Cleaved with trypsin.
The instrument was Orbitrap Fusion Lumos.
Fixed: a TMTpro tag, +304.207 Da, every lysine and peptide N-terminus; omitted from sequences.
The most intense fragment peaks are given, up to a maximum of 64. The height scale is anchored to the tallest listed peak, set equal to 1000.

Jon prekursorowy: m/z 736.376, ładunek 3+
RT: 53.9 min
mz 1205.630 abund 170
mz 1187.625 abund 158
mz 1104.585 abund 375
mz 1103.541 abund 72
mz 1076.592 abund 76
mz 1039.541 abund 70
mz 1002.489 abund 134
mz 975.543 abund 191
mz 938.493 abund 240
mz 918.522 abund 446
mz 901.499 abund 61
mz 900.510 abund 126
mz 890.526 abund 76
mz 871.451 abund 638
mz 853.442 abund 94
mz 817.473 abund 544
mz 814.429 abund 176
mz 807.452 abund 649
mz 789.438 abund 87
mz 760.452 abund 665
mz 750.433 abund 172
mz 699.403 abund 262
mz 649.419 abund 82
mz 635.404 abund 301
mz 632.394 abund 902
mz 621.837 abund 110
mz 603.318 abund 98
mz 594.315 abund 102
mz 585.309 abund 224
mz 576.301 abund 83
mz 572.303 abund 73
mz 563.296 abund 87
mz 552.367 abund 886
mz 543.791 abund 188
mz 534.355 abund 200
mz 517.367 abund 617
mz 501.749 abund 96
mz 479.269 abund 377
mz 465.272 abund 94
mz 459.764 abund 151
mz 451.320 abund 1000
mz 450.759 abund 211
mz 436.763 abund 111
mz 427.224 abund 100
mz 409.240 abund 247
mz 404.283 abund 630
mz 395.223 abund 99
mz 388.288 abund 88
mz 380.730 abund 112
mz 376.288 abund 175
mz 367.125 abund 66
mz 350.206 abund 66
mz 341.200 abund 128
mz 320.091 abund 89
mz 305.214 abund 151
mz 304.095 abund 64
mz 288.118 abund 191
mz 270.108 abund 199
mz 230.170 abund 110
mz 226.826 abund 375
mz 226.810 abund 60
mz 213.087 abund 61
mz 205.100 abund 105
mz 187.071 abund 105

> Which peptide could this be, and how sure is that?
* VIDQGTGETMGDM[+15.9949]TK (prob. 99%)

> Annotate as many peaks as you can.
451.320 y1, 552.367 y2, 699.403 y3, 350.206 y3++, 814.429 y4, 871.451 y5, 1002.489 y6, 501.749 y6++, 1103.541 y7, 404.283 b1, 517.367 b2, 632.394 b3, 760.452 b4, 817.473 b5, 918.522 b6, 975.543 b7, 1104.585 b8, 1205.630 b9, 534.355 y2-H2O, 635.404 y3-CH4SO, 341.200 y3-H2O++, 750.433 y4-CH4SO, 807.452 y5-CH4SO, 853.442 y5-H2O, 427.224 y5-H2O++, 938.493 y6-CH4SO, 1039.541 y7-CH4SO, 900.510 b6-H2O, 901.499 b6-NH3, 1187.625 b9-H2O, 376.288 a1, 890.526 a6, 1076.592 a8, 187.071 int(GE), 270.108 int(TGE-H2O), 288.118 int(TGE), 304.095 int(MGD), 320.091 int(GDM[+15.9949]), 305.214 intact tag

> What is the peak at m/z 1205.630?
m/z 1205.630 is b9: the first 9 residues (VIDQGTGET), charge 1+.

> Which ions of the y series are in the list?
y1, y2, y3, y4, y5, y6 and y7.